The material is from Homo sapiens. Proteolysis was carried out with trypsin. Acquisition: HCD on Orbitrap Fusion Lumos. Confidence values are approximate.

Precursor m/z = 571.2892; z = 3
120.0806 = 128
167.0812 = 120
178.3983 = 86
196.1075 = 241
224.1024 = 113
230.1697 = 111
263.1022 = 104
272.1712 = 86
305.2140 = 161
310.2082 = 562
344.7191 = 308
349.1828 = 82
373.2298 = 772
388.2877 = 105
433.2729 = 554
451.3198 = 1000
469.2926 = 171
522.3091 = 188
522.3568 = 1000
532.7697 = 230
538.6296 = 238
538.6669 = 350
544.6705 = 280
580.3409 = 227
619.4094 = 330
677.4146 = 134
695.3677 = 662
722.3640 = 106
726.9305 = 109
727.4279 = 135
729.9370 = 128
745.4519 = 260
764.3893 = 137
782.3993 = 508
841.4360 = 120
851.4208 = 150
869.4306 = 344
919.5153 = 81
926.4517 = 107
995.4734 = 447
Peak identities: 451.32: y1+; 522.36: y2+; 619.41: y3+; 310.21: y3++; 433.27: b1+; 580.34: b2+; 695.37: b3+; 782.40: b4+; 869.43: b5+; 926.45: b6+; 344.72: y4-H3PO4++; 745.45: y5-H3PO4+; 373.23: y5-H3PO4++; 919.52: y7-H3PO4+; 764.39: b4-H2O+; 851.42: b5-H2O+; 995.47: b7-H3PO4+; 841.44: a5+; 538.63: precursor-H3PO4+++; 263.10: internal FD; 120.08: imm F; 305.21: intact tag
Likeliest peptide: (tmtpro)-QFDSSGS(ph)PAK(tmtpro)
P(correct): 99%
Other possibilities: none found
Elemental formula: C59[13C]14H117N14[15N]4O26P; Backbone bonds with an ion: 9 of 9; Protein's organism: Homo sapiens; Measured neutral mass: 1710.846 Da; Residues whose order the peaks leave open: none